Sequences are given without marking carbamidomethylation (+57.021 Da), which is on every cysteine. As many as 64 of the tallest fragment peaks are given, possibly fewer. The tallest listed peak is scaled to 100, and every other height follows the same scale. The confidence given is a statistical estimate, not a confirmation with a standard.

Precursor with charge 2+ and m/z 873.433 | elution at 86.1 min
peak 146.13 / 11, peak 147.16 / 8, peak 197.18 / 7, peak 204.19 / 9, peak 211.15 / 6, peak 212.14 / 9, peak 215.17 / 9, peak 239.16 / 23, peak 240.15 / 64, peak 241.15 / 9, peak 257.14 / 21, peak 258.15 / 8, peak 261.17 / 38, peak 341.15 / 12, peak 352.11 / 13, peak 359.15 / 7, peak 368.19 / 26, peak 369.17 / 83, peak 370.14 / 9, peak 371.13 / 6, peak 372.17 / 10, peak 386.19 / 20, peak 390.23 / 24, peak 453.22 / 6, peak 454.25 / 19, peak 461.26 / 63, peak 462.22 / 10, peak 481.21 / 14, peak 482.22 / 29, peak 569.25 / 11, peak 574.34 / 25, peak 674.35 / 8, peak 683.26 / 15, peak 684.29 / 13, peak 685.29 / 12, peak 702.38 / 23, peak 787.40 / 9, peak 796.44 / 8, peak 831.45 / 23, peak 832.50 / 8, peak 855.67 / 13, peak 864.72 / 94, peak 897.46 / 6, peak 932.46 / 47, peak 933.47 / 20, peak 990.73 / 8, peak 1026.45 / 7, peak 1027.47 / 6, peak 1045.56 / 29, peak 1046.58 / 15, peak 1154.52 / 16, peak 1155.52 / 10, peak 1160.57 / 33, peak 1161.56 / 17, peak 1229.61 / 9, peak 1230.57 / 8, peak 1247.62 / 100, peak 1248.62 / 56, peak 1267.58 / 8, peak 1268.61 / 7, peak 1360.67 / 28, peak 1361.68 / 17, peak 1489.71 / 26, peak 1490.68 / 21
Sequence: QQEISDLTEQIAEGGK
Confidence: confident
Competing matches: -
Mods: none
Formula: C72H120N20O30
Theoretical neutral mass: 1744.8479 Da
Measured neutral mass: 1744.851 Da
Specificity: one end was not made by the enzyme
Residues the ladder does not order: none
Matched peaks: 147.16 -> y1, 204.19 -> y2, 261.17 -> y3, 390.23 -> y4, 461.26 -> y5, 574.34 -> y6, 702.38 -> y7, 831.45 -> y8, 932.46 -> y9, 1045.56 -> y10, 1160.57 -> y11, 1247.62 -> y12, 1360.67 -> y13, 1489.71 -> y14, 257.14 -> b2, 386.19 -> b3, 372.17 -> y4-H2O, 1229.61 -> y12-H2O, 239.16 -> b2-H2O, 240.15 -> b2-NH3, 368.19 -> b3-H2O, 369.17 -> b3-NH3, 481.21 -> b4-H2O, 482.22 -> b4-NH3, 569.25 -> b5-NH3, 683.26 -> b6-H2O, 796.44 -> b7-H2O, 897.46 -> b8-H2O, 1026.45 -> b9-H2O, 1154.52 -> b10-H2O, 1267.58 -> b11-H2O, 864.72 -> precursor-H2O^2+, 370.14 -> b3-NH3 13C, 462.22 -> y5 13C, 832.50 -> y8 13C, 933.47 -> y9 13C, 1046.58 -> y10 13C, 1161.56 -> y11 13C, 1248.62 -> y12 13C, 1361.68 -> y13 13C, 1490.68 -> y14 13C

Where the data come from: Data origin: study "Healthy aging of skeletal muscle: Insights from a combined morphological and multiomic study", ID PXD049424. Species sampled: Homo sapiens. The sample: material: skeletal muscle biopsy; clinical group: healthy (no neuromuscular disorder); extract: whole tissue protein lysate, tryptic digest. The protease here was trypsin. Setup: Orbitrap Fusion Lumos, HCD. Low-resolution MS/MS; allow 0.5 m/z on fragment masses.